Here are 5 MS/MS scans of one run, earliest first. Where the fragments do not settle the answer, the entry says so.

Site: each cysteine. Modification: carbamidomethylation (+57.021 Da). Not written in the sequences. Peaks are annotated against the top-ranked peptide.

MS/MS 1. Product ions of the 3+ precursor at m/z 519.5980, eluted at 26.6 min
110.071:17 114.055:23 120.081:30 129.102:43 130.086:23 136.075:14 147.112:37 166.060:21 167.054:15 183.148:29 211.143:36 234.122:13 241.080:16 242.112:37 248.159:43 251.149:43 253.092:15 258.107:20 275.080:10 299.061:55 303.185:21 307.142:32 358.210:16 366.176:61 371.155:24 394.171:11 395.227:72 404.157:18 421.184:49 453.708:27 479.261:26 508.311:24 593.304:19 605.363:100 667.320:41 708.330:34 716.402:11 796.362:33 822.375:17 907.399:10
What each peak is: -
Peptide matches: unidentified

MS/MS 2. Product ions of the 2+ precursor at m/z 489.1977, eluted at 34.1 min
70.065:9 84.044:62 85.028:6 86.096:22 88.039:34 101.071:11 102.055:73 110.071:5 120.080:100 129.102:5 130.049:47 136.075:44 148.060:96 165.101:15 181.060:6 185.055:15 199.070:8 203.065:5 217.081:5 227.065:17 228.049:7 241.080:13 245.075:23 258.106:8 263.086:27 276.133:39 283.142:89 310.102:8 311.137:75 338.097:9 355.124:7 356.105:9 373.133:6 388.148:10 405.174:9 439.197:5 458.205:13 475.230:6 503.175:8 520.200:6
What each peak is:
- y1 +E, 148.060
- y2 +D, 263.086
- b2 +FY, 311.137
- b3 +F, 458.205
- y1-H2O, 130.049
- y2-H2O, 245.075
- a2, 283.142
- internal QE, 258.106
- internal FQ, 276.133
- internal QED-H2O, 355.124
- internal QED, 373.133
- internal FQE, 405.174
- internal YFQ, 439.197
- internal FQED, 520.200
- Imm-E-H2O, 84.044
- Imm-D, 88.039
- Imm-Q, 101.071
- Imm-E, 102.055
- Imm-F, 120.080
- Imm-Y, 136.075
Peptide matches:
  FYFQEDE (0.90)

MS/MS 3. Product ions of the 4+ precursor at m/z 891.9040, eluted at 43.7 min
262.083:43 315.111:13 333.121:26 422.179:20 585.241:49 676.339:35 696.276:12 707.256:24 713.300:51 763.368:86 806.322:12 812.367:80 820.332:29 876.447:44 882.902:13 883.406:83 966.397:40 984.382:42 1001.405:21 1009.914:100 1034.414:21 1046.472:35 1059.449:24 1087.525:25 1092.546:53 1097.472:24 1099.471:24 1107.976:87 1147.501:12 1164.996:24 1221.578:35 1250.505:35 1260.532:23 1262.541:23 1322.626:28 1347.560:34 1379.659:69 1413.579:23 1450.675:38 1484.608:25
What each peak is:
- y8, 984.382
- y9 +L, 1097.472
- y10 +Y, 1260.532
- y11 +S, 1347.560
- y12 +H, 1484.608
- y16(2+), 966.397
- y17(2+) +S, 1009.914
- y18(2+) +V, 1059.449
- y19(2+) +P, 1107.976
- y20(2+) +N, 1164.996
- y17-NH3(2+), 1001.405
- y19-NH3(2+), 1099.471
- b11-H2O, 1087.525
- internal CTA-H2O, 315.111
- internal CTA, 333.121
Peptide matches:
  VTNEGTTSTLTMNPVSFGNEHSYLCTATCESR (0.90)

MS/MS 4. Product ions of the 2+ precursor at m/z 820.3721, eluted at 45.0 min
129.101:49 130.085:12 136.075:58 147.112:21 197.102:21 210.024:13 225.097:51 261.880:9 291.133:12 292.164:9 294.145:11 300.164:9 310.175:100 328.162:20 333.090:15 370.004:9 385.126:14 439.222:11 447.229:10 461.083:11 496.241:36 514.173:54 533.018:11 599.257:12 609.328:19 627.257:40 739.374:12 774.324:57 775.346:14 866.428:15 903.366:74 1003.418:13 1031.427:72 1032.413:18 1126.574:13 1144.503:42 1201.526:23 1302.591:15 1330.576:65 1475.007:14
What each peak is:
- y1 +K, 147.112
- y2 +Y, 310.175
- y3 +E, 439.222
- y4 +C, 599.257
- b10, 1201.526
- b11 +E, 1330.576
- y1-H2O, 129.101
- y1-NH3, 130.085
- y2-H2O, 292.164
- Imm-Y, 136.075
Peptide matches:
  EETTSHLRSCEYK (0.55)

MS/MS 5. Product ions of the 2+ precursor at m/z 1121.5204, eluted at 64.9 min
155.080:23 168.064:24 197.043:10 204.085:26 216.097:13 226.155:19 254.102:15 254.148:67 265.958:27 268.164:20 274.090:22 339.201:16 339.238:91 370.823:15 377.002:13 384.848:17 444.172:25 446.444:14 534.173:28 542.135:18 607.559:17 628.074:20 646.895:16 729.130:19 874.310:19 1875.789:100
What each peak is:
- y14, 1875.789
- b3 +VPG, 254.148
- a3, 226.155
- internal PGL, 268.164
Peptide matches:
  VPGLTCCGRDQVCYRWSK (0.40)

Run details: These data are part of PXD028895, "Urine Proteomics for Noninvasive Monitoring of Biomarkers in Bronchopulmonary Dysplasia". The material is from Homo sapiens. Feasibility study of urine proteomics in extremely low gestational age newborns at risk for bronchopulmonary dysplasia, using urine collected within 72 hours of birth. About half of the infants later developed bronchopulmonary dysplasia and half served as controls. The sample: material: urine; time: within 72 hours of birth; extract: MStern Blotting tryptic digest. The proteins underwent trypsin digestion. Which instrument and fragmentation? Q Exactive and HCD.